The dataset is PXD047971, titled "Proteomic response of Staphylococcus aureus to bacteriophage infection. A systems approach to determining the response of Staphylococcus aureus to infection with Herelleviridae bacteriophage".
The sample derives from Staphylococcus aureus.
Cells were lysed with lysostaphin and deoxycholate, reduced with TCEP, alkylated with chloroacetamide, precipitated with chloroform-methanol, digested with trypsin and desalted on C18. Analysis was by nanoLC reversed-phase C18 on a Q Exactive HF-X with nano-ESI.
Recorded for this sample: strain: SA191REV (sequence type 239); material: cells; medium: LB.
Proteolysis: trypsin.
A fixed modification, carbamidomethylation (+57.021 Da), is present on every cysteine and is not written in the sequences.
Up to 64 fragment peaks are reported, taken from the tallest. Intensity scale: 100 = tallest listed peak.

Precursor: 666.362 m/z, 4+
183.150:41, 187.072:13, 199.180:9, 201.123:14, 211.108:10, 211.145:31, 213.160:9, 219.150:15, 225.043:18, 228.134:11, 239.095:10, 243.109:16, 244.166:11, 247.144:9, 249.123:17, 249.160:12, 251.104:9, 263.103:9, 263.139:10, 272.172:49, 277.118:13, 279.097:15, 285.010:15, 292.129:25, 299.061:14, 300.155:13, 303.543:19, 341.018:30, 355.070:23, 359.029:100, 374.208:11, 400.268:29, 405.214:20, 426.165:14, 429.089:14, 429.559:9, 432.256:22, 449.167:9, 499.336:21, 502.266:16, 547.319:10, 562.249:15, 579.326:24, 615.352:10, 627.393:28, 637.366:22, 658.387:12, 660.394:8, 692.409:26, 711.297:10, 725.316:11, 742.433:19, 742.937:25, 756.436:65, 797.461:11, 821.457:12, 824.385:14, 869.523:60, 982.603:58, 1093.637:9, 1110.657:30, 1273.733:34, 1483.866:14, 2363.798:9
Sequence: IGEFDYVLNQPLYQLIEQVKPR
ID confidence: 99%
Modified residues: none; Elemental formula: C124H192N30O35; Calculated monoisotopic mass: 2661.4166 Da; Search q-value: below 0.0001; Precursor neutral mass: 2661.419 Da
Peak assignments: y2+ 272.172, y3+ 400.268, y4+ 499.336, y5+ 627.393, y6+ 756.436, y7+ 869.523, y8+ 982.603, y9+ 1110.657, y10+ 1273.733, y10++ 637.366, y12+ 1483.866, y12++ 742.433, b3+ 300.155, b5+ 562.249, b6+ 725.316, b7+ 824.385, y9-NH3+ 1093.637, y9-NH3++ 547.319, y13-H2O++ 797.461, int(PLY) 374.208, int(LYQ) 405.214, int(FDY) 426.165, int(GEFD) 449.167, int(QPLY) 502.266, int(PLYQL) 615.352, y12++ M+1 742.937